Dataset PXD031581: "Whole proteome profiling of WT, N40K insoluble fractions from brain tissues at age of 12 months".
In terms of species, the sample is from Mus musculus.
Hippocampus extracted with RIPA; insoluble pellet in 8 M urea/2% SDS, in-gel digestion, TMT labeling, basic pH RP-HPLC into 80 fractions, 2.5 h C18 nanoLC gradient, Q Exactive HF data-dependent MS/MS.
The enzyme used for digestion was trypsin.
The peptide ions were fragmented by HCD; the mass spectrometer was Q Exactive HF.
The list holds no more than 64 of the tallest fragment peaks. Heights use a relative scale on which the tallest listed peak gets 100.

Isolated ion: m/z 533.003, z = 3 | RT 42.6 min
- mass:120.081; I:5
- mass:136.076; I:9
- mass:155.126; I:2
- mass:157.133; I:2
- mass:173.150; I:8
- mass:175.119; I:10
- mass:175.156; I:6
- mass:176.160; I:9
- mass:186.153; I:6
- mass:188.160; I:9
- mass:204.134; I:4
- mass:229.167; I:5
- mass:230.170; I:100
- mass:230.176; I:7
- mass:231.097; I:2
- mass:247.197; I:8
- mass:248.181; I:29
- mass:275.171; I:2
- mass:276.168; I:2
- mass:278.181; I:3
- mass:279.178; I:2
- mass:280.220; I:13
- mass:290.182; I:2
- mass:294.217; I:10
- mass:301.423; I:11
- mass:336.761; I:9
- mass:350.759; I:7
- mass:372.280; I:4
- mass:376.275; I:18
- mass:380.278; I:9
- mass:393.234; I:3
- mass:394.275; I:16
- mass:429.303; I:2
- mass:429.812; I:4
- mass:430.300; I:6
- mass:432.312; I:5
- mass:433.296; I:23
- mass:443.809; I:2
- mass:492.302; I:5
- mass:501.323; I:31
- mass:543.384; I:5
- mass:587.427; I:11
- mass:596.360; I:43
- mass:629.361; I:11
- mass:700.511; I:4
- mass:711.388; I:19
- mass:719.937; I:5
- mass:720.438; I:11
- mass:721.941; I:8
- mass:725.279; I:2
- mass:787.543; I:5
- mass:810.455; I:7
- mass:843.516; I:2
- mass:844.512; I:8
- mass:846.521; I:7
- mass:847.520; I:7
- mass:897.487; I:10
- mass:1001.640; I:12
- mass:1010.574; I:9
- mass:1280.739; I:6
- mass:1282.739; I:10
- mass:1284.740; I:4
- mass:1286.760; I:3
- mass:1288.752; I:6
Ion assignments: y1 +K[+229.1629] 376.275, y2 +G 433.296, y3 +Y 596.360, y5 +DV 810.455, y6 +S 897.487, y7 +L 1010.574, b1 +[+229.1629]-K[+229.1629] 587.427, b1++ 294.217, b2 +L 700.511, b2++ 350.759, b3 +S 787.543, b3++ 394.275, b5 +DV 1001.640, b5++ 501.323, imm. Y 136.076, whole tag 230.170
What it could be:
1) [+229.1629]-K[+229.1629]LSDVYGK[+229.1629] | 0.55
2) [+229.1629]-K[+229.1629]LSDYVGK[+229.1629] | 0.20
These differ by one swap of neighbours.
Neutral mass: 1595.987 Da